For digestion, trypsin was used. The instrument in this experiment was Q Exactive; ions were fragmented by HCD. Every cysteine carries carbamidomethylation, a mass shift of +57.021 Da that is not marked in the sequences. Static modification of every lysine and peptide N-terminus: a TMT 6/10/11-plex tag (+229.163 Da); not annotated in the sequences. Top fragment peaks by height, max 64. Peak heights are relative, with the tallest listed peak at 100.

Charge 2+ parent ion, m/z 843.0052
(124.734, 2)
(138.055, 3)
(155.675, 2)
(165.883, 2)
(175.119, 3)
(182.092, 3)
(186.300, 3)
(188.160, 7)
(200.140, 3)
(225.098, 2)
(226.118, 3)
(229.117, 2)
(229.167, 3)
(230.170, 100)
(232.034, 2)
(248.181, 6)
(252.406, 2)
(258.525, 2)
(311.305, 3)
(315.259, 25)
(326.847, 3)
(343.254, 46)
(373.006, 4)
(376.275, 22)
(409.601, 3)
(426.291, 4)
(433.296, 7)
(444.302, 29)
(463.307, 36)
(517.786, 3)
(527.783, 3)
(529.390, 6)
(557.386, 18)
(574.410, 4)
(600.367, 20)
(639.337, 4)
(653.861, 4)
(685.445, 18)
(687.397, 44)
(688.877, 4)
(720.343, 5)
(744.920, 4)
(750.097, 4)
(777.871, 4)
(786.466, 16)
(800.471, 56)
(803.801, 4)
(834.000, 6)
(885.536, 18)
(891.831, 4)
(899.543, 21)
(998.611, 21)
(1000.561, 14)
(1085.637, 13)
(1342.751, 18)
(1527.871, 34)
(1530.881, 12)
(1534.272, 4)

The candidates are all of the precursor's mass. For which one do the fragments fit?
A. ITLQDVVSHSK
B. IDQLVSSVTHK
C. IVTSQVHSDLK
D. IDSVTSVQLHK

Final answer: A, ITLQDVVSHSK.

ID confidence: 99%
Peak labels:
- 225.098: int SH
- 230.170: tag ion
- 315.259: a1
- 343.254: b1
- 376.275: y1
- 426.291: b2-H2O
- 444.302: b2
- 463.307: y2
- 529.390: a3
- 557.386: b3
- 600.367: y3
- 685.445: b4
- 687.397: y4
- 786.466: y5
- 800.471: b5
- 834.000: p-H2O 2+
- 885.536: y6
- 899.543: b6
- 998.611: b7
- 1000.561: y7
- 1085.637: b8
- 1342.751: y10